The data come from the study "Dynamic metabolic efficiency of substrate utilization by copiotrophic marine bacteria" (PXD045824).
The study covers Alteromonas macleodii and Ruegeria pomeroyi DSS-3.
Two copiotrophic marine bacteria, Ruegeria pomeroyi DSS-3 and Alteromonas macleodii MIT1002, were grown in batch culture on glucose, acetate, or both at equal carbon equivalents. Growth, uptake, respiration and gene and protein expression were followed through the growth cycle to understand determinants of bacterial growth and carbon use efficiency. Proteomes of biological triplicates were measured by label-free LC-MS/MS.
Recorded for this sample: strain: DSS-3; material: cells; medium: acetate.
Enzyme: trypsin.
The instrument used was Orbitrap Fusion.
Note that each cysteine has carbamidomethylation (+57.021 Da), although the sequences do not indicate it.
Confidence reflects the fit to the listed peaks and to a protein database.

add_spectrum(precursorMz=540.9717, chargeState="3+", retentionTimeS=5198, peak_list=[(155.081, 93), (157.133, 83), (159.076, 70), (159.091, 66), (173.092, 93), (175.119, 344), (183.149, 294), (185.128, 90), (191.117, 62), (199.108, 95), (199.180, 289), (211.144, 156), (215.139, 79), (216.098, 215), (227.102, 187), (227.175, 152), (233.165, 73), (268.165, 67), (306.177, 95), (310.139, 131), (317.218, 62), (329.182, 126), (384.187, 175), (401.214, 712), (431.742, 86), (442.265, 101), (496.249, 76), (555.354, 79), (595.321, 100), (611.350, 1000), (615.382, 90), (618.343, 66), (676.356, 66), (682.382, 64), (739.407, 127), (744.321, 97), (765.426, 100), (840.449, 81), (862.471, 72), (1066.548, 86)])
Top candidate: LLSQLPETGAPIPER
ID confidence: very high, 99%
PTMs: none | Monoisotopic mass: 1619.8883 Da | Explained intensity: 73% | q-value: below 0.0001 | Taxon: Ruegeria pomeroyi | Neutral mass: 1619.893 Da | Stretches of unproven order: S3-Q4, P6-E7, P11-I12, P13-E14
Identified fragments: 175.12 is y1, 401.21 is y3, 611.35 is y5, 306.18 is y5(2+), 682.38 is y6, 739.41 is y7, 840.45 is y8, 1066.55 is y10, 227.18 is b2, 442.27 is b4, 555.35 is b5, 384.19 is y3-17, 199.18 is a2, 159.08 is int. TG, 183.15 is int. LP-28, 199.11 is int. PE-28, 211.14 is int. LP, 216.10 is int. SQ, 227.10 is int. PE, 329.18 is int. LSQ